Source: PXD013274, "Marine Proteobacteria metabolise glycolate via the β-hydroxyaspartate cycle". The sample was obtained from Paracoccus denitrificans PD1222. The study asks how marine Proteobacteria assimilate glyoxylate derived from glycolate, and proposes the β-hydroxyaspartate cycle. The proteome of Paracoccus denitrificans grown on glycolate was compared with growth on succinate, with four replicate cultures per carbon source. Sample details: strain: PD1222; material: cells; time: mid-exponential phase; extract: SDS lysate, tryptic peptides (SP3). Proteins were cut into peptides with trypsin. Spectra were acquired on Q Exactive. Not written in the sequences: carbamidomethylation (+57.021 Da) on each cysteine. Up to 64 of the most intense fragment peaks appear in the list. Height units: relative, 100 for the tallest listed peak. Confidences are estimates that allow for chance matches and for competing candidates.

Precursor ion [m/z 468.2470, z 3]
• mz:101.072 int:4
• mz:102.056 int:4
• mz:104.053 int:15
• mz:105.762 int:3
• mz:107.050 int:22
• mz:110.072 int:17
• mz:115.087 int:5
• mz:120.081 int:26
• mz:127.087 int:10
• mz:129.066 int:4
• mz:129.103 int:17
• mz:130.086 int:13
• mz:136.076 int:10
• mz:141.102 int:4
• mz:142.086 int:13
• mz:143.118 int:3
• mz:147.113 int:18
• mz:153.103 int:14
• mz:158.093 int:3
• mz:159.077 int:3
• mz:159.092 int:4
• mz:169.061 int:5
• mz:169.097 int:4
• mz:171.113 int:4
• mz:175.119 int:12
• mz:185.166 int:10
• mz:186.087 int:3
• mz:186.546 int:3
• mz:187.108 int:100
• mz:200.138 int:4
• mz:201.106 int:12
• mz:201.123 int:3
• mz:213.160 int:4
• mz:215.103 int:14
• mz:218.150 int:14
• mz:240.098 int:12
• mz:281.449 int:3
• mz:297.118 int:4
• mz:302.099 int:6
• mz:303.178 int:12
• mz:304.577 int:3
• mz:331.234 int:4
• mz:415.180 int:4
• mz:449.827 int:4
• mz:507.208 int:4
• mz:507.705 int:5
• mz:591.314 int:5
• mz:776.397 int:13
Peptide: VLDGEIGQEMLAK, 99%
Mods: none; Theoretical neutral mass: 1401.7174 Da; Organism: Paracoccus denitrificans
Peak annotations: 147.113 = y1 | 218.150 = y2 | 331.234 = y3 | 591.314 = y5 | 776.397 = y7 | 213.160 = b2 | 129.103 = y1-H2O | 130.086 = y1-NH3 | 200.138 = y2-H2O | 201.123 = y2-NH3 | 185.166 = a2 | 302.099 = internal DGE | 415.180 = internal LDGE | 101.072 = imm. Q | 102.056 = imm. E | 104.053 = imm. M